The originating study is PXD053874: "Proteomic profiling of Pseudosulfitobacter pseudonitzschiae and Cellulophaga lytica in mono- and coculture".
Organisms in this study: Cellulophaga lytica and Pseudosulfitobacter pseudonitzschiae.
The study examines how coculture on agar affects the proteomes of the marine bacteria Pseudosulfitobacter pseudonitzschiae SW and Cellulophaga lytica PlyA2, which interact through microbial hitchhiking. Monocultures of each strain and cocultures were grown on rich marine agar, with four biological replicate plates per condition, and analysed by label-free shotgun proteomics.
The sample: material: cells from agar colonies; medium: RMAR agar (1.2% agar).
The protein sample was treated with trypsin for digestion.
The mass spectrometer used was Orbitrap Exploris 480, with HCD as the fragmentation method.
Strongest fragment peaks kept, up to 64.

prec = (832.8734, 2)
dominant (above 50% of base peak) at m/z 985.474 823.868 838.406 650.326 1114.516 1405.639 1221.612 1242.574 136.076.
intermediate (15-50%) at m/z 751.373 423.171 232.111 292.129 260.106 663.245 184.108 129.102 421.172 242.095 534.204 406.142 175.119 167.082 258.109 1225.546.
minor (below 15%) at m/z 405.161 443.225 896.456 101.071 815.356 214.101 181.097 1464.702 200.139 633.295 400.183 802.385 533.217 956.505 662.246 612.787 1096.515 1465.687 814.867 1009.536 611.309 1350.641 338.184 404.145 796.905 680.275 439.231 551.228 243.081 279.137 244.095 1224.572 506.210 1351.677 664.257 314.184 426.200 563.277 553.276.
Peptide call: QMYQEFSTPNTYR
Probability: 0.99
Elemental formula: C73H105N19O24S | Calculated mass: 1663.7301 Da | Precursor error: +1.3 ppm | Share of listed intensity explained: 77% | Cleavages seen: 11 of 12 | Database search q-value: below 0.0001 | Protein: Putative aminopeptidase (Celly_0601, F0RAP3) | Protein positions: 40-52 | Species: Cellulophaga lytica | Neutral mass: 1663.732 Da
Fragment matches: 175.119 y1 +R, 338.184 y2 +Y, 439.231 y3 +T, 553.276 y4 +N, 650.326 y5 +P, 751.373 y6 +T, 838.406 y7 +S, 985.474 y8 +F, 1114.516 y9 +E, 1242.574 y10 +Q, 1405.639 y11 +Y, 260.106 b2 +QM, 423.171 b3 +Y, 551.228 b4 +Q, 680.275 b5 +E, 633.295 y5-NH3, 1096.515 y9-H2O, 1224.572 y10-H2O, 1225.546 y10-NH3, 612.787 y10-H2O 2+, 242.095 b2-H2O, 243.081 b2-NH3, 405.161 b3-H2O, 406.142 b3-NH3, 533.217 b4-H2O, 534.204 b4-NH3, 663.245 b5-NH3, 101.071 a1, 232.111 a2, 823.868 p-H2O 2+, 258.109 QE internal, 292.129 YQ internal, 400.183 STPN internal, 421.172 YQE internal, 136.076 imm. Y
Likely also present: AKNEPDISFVESATR [z=2] - 200.139 b2, 314.184 b3, 443.225 b4, 563.277 y5, 1009.536 y9, 1221.612 y11, 1464.702 y13